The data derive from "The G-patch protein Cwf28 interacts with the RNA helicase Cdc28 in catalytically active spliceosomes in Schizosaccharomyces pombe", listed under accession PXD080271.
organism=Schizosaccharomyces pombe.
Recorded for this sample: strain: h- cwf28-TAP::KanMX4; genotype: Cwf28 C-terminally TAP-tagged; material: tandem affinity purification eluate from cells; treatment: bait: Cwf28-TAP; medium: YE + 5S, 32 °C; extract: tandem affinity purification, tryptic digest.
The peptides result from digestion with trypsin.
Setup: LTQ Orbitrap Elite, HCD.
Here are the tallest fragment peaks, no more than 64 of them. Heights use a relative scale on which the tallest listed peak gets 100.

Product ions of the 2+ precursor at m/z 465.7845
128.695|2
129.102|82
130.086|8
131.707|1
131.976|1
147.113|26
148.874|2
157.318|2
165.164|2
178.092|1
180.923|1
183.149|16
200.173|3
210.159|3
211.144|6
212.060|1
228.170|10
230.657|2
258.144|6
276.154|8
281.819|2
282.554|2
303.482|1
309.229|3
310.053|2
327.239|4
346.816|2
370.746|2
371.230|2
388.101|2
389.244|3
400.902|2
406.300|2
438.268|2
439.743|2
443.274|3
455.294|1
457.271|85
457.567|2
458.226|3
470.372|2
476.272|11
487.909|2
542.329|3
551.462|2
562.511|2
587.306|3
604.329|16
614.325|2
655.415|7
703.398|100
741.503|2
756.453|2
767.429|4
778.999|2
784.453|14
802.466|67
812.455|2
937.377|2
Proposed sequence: KVVQSLEK
Match probability: 99%
Formula: C41H75N11O13
Monoisotopic mass: 929.5546 Da
Mass error: -0.1 ppm
Precursor neutral mass: 929.554 Da
Residues the ladder does not order: none
Peak identities: 147.113 (y1), 276.154 (y2), 389.244 (y3), 476.272 (y4), 604.329 (y5), 703.398 (y6), 802.466 (y7), 228.170 (b2), 327.239 (b3), 455.294 (b4), 542.329 (b5), 655.415 (b6), 784.453 (b7), 129.102 (y1-H2O), 130.086 (y1-NH3), 258.144 (y2-H2O), 371.230 (y3-H2O), 587.306 (y5-NH3), 210.159 (b2-H2O), 211.144 (b2-NH3), 309.229 (b3-H2O), 438.268 (b4-NH3), 767.429 (b7-NH3), 200.173 (a2), 457.271 (precursor-NH3++), 458.226 (internal QSLE)